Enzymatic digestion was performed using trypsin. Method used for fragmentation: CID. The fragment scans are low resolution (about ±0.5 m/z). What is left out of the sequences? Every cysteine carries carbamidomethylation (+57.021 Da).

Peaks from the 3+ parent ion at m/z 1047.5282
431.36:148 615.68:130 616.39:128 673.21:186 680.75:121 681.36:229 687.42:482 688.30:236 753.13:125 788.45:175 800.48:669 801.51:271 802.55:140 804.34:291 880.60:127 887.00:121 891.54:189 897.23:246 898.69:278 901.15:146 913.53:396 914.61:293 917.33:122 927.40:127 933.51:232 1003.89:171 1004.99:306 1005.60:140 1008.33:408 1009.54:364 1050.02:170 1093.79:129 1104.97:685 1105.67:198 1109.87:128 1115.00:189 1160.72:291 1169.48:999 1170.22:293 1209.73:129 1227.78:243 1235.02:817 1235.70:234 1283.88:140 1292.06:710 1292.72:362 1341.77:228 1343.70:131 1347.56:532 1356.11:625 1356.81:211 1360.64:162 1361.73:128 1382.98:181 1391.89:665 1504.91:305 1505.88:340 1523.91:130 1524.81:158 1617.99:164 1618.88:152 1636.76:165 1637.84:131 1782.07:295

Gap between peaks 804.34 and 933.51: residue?
With a residue mass of 129.04, glutamate (E) matches the gap of 129.17.

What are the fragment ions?
431.36,y3
616.39,y5
687.42,y6
800.48,y7
913.53,y8
1341.77,y12
1504.91,y13
753.13,y13²⁺
1617.99,y14
1004.99,y17²⁺
1104.97,y19²⁺
1169.48,y20²⁺
1235.02,y21²⁺
1292.06,y22²⁺
673.21,b6
804.34,b7
933.51,b8
1360.64,b12
1636.76,b14
1008.33,b17²⁺
1115.00,b19²⁺
1227.78,b21²⁺
1209.73,y11-NH3
1343.70,b12-NH3
1105.67,b19-H2O²⁺
1356.11,y23²⁺ or b24²⁺
688.30,y6 isotope
801.51,y7 isotope
914.61,y8 isotope
1361.73,b12 isotope
1505.88,y13 isotope
1618.88,y14 isotope
1637.84,b14 isotope

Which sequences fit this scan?
DPFAQNMEISNLYIYDTVLLLANAFHK
Estimated probability: 0.99

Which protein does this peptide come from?
Glutamate receptor ionotropic, delta-2 (Grid2, Q61625, Mus musculus), residues 314 to 340 (shared; other genes: 1).

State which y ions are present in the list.
y3, y5, y6, y7, y8, y12, y13, y14, y17, y19, y20, y21 and y22.

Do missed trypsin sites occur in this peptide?
Missed sites: 0.

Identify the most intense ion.
m/z 1169.48 is identified as y20²⁺, representing the last 20 residues (EISNLYIYDTVLLLANAFHK), charge 2+.